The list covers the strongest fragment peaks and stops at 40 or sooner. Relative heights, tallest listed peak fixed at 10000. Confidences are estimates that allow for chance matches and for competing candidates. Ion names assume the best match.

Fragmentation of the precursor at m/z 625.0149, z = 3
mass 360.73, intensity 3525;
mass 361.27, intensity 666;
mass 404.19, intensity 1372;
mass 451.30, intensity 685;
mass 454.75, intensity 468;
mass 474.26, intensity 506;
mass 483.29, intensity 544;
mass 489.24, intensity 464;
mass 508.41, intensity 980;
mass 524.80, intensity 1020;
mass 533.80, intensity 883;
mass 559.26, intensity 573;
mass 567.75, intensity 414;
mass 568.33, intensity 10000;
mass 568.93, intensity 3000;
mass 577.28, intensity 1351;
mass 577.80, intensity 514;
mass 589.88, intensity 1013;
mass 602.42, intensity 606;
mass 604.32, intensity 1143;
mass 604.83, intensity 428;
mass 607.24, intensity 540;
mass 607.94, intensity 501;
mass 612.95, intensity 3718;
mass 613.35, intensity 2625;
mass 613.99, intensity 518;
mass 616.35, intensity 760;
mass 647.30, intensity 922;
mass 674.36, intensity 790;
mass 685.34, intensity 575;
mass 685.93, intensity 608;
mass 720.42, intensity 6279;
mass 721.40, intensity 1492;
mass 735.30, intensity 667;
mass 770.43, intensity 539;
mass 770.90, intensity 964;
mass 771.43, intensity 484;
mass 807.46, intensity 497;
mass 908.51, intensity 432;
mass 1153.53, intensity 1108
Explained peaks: 451.30 (y1) | 508.41 (y2) | 720.42 (y4) | 360.73 (y4++) | 807.46 (y5) | 404.19 (y5++) | 674.36 (b4) | 533.80 (b8++) | 1153.53 (b9) | 577.28 (b9++) | 524.80 (b8-H2O++) | 568.33 (b9-H2O++) | 721.40 (y4 isotope)
Match: (+304.21)-AGLQFSGTSPDGK(+304.21)
Match probability: 0.99
Alternatives: n/a
Molecular formula: C70[13C]14H135N17[15N]4O26 | Monoisotopic mass: 1872.0238 Da | Precursor mass error: -0.5 ppm | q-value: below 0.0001 | Protein's organism: Streptomyces formicae | Precursor neutral mass: 1872.023 Da | Stretches of unproven order: A1-Q4, F5-T8, P10-D11

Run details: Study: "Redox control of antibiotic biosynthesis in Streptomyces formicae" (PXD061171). Source species: Streptomyces formicae. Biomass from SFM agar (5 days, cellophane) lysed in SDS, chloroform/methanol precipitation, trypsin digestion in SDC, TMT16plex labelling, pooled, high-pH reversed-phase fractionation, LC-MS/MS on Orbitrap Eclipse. Sample details: material: whole-cell biomass; medium: SFM agar; time: 5 days growth. Protein digestion was performed with trypsin. For these measurements the instrument was Orbitrap Eclipse and fragmentation was done by CID. Expect fragment mass errors of up to 0.5 m/z.